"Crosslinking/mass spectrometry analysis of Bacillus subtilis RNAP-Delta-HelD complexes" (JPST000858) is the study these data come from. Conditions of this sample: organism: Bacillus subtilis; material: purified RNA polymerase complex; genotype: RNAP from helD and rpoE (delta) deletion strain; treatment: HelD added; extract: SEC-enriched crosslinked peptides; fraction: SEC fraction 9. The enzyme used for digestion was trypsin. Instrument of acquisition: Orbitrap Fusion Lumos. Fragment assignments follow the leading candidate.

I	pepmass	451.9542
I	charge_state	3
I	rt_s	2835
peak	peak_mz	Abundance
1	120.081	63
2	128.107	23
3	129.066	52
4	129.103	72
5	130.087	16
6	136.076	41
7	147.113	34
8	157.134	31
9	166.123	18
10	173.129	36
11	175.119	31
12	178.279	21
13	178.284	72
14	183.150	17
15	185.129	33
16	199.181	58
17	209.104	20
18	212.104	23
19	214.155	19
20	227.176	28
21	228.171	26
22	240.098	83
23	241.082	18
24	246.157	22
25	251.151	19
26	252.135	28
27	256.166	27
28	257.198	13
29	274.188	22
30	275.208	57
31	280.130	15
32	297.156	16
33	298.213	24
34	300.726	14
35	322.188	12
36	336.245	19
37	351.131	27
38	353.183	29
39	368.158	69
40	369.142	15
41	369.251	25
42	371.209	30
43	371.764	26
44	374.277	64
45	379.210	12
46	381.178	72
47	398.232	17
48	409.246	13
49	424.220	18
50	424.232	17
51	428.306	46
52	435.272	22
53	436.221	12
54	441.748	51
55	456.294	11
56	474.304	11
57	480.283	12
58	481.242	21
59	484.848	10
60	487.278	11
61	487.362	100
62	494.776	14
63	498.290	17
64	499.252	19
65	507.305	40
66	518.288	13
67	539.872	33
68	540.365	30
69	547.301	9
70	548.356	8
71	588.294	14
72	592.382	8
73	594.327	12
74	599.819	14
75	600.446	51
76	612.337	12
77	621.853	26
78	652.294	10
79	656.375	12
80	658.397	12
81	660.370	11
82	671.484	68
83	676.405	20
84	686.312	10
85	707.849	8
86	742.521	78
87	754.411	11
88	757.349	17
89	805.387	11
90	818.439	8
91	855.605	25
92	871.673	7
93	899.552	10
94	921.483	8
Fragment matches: 129.103 is y1-H2O, 130.087 is y1-NH3, 147.113 is y1, 240.098 is b2-H2O, 241.082 is b2-NH3, 256.166 is int. LAA, 257.198 is y2-H2O, 275.208 is y2, 298.213 is int. LLA, 300.726 is y5++, 336.245 is y6++, 368.158 is b3-H2O, 369.142 is b3-NH3, 369.251 is int. LLAA, 371.764 is y7++, 374.277 is y3, 428.306 is y8++, 481.242 is b4-H2O, 484.848 is y9++, 487.362 is y4, 499.252 is b4, 540.365 is y10-NH3++, 594.327 is b5-H2O, 600.446 is y5, 612.337 is b5, 671.484 is y6, 742.521 is y7, 754.411 is b7, 855.605 is y8
Proposed sequence: EQQLLAAIIVKK
Conf.: almost certain
Modified residues: none
Molecular formula: C62H112N16O17
Cleavages seen: 9 of 11
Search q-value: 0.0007
Measured neutral mass: 1352.841 Da